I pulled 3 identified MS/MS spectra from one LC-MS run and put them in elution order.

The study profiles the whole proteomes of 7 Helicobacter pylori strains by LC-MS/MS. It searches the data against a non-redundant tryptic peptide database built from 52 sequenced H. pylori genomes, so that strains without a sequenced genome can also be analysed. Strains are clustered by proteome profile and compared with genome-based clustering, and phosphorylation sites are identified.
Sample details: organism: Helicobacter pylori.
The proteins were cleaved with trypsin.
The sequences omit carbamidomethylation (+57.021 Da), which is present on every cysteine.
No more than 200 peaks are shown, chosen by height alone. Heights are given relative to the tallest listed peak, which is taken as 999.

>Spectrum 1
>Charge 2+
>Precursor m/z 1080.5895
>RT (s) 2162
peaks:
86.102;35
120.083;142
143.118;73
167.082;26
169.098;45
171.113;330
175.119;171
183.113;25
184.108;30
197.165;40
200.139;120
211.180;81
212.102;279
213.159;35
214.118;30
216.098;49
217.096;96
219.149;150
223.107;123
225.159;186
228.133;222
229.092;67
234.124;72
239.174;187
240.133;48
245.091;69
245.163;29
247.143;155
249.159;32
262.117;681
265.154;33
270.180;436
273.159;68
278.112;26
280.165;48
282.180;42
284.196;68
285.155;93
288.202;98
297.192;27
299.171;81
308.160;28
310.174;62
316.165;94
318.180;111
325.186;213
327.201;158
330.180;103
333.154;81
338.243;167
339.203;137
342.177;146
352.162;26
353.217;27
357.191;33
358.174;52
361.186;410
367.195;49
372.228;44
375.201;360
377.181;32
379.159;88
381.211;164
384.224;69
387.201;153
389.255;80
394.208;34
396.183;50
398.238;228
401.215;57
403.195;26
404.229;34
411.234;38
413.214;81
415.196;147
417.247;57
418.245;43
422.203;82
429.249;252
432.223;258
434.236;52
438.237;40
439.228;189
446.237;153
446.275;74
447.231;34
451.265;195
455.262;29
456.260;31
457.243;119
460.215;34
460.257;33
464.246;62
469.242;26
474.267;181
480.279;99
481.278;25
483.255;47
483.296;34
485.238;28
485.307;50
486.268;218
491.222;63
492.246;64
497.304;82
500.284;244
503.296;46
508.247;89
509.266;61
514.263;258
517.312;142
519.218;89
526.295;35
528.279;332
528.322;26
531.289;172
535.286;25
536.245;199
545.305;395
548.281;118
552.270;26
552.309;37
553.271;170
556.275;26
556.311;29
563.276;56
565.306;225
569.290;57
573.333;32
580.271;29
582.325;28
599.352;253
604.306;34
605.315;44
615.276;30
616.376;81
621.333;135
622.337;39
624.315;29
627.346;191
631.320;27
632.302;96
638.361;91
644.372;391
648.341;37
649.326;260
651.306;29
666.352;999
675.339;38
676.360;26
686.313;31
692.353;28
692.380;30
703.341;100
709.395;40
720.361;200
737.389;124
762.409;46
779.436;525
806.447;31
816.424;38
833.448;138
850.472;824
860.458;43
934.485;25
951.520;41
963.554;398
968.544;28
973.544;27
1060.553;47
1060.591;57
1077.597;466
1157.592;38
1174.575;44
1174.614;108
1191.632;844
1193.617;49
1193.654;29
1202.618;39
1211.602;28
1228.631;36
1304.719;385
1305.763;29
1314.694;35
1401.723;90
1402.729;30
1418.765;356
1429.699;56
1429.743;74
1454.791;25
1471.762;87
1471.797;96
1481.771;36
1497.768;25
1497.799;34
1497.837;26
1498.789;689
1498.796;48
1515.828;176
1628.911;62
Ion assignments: 175.119 y1 | 288.202 y2 | 451.265 y3 | 565.306 y4 | 666.352 y5 | 779.436 y6 | 850.472 y7 | 963.554 y8 | 1077.597 y9 | 1191.632 y10 | 1304.719 y11 | 1418.765 y12 | 1515.828 y13 | 1628.911 y14 | 171.113 b2 | 270.180 b3 | 417.247 b4 | 531.289 b5 | 644.372 b6 | 968.544 b9 | 434.236 y3-NH3 | 548.281 y4-NH3 | 648.341 y5-H2O | 649.326 y5-NH3 | 762.409 y6-NH3 | 833.448 y7-NH3 | 1174.614 y10-NH3 | 1497.799 y13-H2O | 1498.789 y13-NH3 | 806.447 y14-NH3^2+ | 514.263 b5-NH3 | 627.346 b6-NH3 | 951.520 b9-NH3 | 143.118 a2 | 389.255 a4 | 503.296 a5 | 616.376 a6 | 184.108 int(PN-CO) | 200.139 int(NL-CO) | 212.102 int(PN) | 216.098 int(TN) | 219.149 int(VF-CO) | 228.133 int(NL) | 229.092 int(NN) | 234.124 int(FN-CO) | 247.143 int(VF) | 262.117 int(FN) | 278.112 int(NY) | 299.171 int(NLA) | 318.180 int(AVF) | 325.186 int(NLP) | 342.177 int(NLN) | 361.186 int(VFN) | 375.201 int(FNL) | 379.159 int(TNY) | 413.214 int(NNLA) | 432.223 int(AVFN) | 439.228 int(NLPN) | 455.262 int(LNNL) | 474.267 int(VFNL) | 492.246 int(ITNY) | 553.271 int(PNLNN) | 120.083 imm. F | 1498.796 y13-H2O isotope
Proposed sequence: VAVFNLPNLNNLAITNYIR picked at isotope +1
How sure: 90%
Chemical formula: C99H159N27O27 | Stretches of unproven order: V1-A2

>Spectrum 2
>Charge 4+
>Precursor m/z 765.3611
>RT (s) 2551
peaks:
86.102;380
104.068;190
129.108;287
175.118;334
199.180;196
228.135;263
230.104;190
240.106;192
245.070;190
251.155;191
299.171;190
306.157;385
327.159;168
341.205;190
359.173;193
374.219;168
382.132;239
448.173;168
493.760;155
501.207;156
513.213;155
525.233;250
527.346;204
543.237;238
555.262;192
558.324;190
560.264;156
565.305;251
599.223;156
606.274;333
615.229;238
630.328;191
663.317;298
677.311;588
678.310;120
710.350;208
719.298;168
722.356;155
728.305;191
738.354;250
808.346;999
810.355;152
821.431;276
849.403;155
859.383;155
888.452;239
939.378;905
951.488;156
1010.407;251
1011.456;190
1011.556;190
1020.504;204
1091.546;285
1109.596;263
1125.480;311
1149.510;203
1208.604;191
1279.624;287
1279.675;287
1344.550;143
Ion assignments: 175.118 y1 | 306.157 y2 | 606.274 y4 | 677.311 y5 | 808.346 y6 | 939.378 y7 | 1010.407 y8 | 951.488 b9 | 1208.604 b12 | 1279.675 b13 | 1020.504 b10-H2O | 1091.546 b11-H2O | 678.310 y5 isotope
Proposed sequence: GVELSNHLTSAVALIGDEQNAMMANWMR
How sure: 90%
Chemical formula: C129H208N38O42S3 | Precursor error: -10.4 ppm | Source protein: Chaperone protein HtpG (htpG, A0AAE7DTZ8) | Protein positions: 523-550 | Stretches of unproven order: G1-T9, S10-V12, L14-N20, N25-W26

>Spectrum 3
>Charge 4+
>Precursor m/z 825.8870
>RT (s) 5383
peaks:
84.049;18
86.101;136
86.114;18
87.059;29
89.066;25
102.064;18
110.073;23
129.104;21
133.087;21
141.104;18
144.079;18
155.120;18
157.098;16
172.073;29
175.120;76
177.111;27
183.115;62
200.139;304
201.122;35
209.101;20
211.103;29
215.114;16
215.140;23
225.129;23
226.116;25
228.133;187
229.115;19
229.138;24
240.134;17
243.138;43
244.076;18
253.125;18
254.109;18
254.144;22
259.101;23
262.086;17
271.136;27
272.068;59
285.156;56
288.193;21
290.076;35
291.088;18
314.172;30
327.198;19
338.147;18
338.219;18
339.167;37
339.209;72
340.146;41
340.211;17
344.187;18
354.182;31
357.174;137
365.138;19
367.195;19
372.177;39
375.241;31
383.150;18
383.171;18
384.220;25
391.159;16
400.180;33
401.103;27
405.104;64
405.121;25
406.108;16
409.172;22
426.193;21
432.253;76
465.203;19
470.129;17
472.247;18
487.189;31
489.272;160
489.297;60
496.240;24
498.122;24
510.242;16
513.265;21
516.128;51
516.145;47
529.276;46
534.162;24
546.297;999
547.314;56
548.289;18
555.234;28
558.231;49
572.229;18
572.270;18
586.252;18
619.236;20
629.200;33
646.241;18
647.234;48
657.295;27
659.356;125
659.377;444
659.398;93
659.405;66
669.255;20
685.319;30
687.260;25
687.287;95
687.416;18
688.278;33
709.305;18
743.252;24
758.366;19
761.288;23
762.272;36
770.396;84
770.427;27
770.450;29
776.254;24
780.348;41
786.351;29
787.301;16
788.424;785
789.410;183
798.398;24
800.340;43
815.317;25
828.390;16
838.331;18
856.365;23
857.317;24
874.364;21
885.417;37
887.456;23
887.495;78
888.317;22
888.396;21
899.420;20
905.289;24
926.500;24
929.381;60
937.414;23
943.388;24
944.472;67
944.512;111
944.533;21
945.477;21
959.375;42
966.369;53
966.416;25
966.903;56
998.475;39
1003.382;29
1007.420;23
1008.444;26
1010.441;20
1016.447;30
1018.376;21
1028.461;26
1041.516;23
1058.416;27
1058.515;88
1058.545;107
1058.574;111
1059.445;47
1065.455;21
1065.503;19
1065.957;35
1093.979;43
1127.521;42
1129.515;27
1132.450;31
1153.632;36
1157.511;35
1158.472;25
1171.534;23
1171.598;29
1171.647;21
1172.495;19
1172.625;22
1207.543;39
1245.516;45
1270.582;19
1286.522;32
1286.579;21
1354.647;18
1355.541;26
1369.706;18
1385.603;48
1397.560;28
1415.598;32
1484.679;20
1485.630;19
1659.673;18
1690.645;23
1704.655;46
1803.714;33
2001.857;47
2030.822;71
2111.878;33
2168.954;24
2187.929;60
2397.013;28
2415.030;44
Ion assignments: 175.120 y1 | 375.241 y3 | 432.253 y4 | 489.272 y5 | 546.297 y6 | 659.377 y7 | 788.424 y8 | 887.495 y9 | 944.512 y10 | 1058.545 y11 | 1171.647 y12 | 228.133 b2 | 357.174 b3 | 646.241 b5 | 761.288 b6 | 874.364 b7 | 1003.382 b8 | 1132.450 b9 | 1245.516 b10 | 966.416 b16^2+ | 2030.822 b17 | 1065.455 b18^2+ | 1207.543 b21^2+ | 472.247 y5-NH3 | 529.276 y6-NH3 | 770.427 y8-H2O | 926.500 y10-H2O | 1041.516 y11-NH3 | 1153.632 y12-H2O | 211.103 b2-NH3 | 339.167 b3-H2O | 340.146 b3-NH3 | 743.252 b6-H2O | 857.317 b7-NH3 | 1007.420 b17-NH3^2+ | 2111.878 b18-H2O | 2397.013 b21-NH3 | 200.139 a2 | 157.098 int(GV) | 172.073 int(NG) | 201.122 int(SI) | 209.101 int(AH) | 229.115 int(DI) | 259.101 int(GGGS) | 271.136 int(NGV) | 285.156 int(LNG) | 314.172 int(IEA) | 338.147 int(EAH) | 372.177 int(IEE) | 384.220 int(VLNG) | 400.180 int(NGVE) | 405.104 int(CED) | 487.189 int(HAYD) | 110.073 imm. H | 229.138 b2 isotope | 406.108 int(CED) isotope | 1065.957 b18^2+ isotope
Proposed sequence: NIECEDIEEIEAHAYDVVLNGVELGGGSIR
How sure: 90%
Chemical formula: C140H222N38O52S | Precursor error: -12.9 ppm | Source protein: Aspartate--tRNA(Asp/Asn) ligase (aspS, Q9ZLL9) | Protein positions: 452-481 | Stretches of unproven order: N1-I2, C4-E5, E11-D16, S28-I29